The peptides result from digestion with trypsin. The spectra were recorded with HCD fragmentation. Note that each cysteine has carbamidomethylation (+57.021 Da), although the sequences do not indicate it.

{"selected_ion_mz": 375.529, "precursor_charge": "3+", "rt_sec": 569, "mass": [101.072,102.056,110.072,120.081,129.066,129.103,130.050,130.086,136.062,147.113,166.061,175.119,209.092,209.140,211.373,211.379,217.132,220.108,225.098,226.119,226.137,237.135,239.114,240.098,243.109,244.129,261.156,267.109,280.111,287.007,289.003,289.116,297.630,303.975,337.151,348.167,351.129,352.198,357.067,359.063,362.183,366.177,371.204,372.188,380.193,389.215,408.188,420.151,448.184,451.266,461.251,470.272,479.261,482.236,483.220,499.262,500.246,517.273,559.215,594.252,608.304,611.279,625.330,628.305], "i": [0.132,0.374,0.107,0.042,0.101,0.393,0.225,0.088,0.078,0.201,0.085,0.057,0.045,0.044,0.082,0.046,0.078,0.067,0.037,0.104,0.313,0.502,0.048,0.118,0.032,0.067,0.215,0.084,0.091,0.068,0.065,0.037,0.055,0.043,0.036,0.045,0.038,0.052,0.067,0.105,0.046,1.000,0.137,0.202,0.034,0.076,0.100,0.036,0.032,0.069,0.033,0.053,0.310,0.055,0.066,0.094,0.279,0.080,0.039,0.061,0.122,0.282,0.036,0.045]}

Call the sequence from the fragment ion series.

From precursor m/z 375.529 and charge 3+, the neutral mass comes to 1123.565 Da.

Start at 19.018 (water plus a proton) and follow the y series from the C-terminus:
y1 147.113: +128.095 = K
y2 261.156: +114.043 = N
y3 389.215: +128.059 = Q
y4 517.273: +128.058 = Q
What is left from the last y ion to MH+: 607.30 = an unassigned stretch

b ladder as read from the N-terminus, with a proton (1.007) as the base:
b2 237.135: +236.128 = a gap that fits H + V (order open)
b3 366.177: +129.042 = E
b4 479.261: +113.084 = L/I
b5 608.304: +129.043 = E

So far the sequence reads {236.128}ELEQQNK, with masses in place of the unread parts. Leu and Ile weigh the same, so both are written L.

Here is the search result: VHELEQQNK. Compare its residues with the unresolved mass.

VH weighs 236.127, for the gap of 236.128.
Whole peptide: calculated 1123.562 Da, measured 1123.565.

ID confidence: 99%
Assigned peaks:
366.177  b3
237.135  b2
129.103  y1-H2O
102.056  Imm-E
479.261  b4
500.246  y4-NH3
261.156  y2
372.188  y3-NH3
147.113  y1
371.204  y3-H2O
101.072  Imm-Q
608.304  b5
110.072  Imm-H
499.262  y4-H2O
130.086  y1-NH3
267.109  int HE
517.273  y4
389.215  y3
451.266  a4
244.129  y2-NH3
239.114  int HE-CO
362.183  int HEL-H2O
348.167  b3-H2O
628.305  y5-H2O
209.140  a2
380.193  int HEL
461.251  b4-H2O
243.109  int QN